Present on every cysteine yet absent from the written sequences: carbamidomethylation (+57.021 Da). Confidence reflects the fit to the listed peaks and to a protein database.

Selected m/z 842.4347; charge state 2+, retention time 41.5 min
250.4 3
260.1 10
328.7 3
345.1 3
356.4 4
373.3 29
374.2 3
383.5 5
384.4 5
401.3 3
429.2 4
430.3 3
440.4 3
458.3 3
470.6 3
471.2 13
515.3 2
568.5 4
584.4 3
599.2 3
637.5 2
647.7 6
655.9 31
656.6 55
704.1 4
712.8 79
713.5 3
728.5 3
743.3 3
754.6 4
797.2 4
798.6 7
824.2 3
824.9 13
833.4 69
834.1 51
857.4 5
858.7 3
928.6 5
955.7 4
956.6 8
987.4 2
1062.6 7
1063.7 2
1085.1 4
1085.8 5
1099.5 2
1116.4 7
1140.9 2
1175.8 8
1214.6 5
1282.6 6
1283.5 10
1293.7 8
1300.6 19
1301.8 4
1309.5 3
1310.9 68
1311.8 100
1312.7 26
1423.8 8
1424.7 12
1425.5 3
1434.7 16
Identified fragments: y3 (384.4), y5 (568.5), y7 (754.6), y9 (956.6), y11 (1214.6), y12 (1311.8), y12++ (656.6), y13 (1424.7), y13++ (712.8), b2 (260.1), b3 (373.3), b9 (987.4), b10 (1116.4), b12 (1300.6), b13 (1434.7), y12-H2O (1293.7), b12-H2O (1282.6), b12-NH3 (1283.5), a3 (345.1), p-H2O++ (833.4), b3 isotope (374.2), y12 isotope (1312.7), y13 isotope (1425.5)
Likeliest peptide: CVLPEEDSGELAK(+6.02)PK(+6.02)
Est. probability: 0.99
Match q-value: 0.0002 | Protein match: Serine-threonine kinase receptor-associated protein (Strap, Q9Z1Z2) | Location: 305-319 | Protein's organism: Mus musculus | Measured neutral mass: 1682.855 Da | Residues the ladder does not order: C1-V2, D7-S8, L11-A12, P14-K15

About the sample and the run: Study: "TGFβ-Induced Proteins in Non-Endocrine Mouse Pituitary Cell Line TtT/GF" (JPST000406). The sample is from Mus musculus. Recorded for this sample: strain: TtT/GF; material: cultured cells; silac mix: vehicle (light) and TGFβ (heavy); fraction: fraction 4. enzyme=trypsin. The mass spectrometer used for acquisition was LTQ Orbitrap. Fragment masses are of low resolution, good to about 0.5 m/z.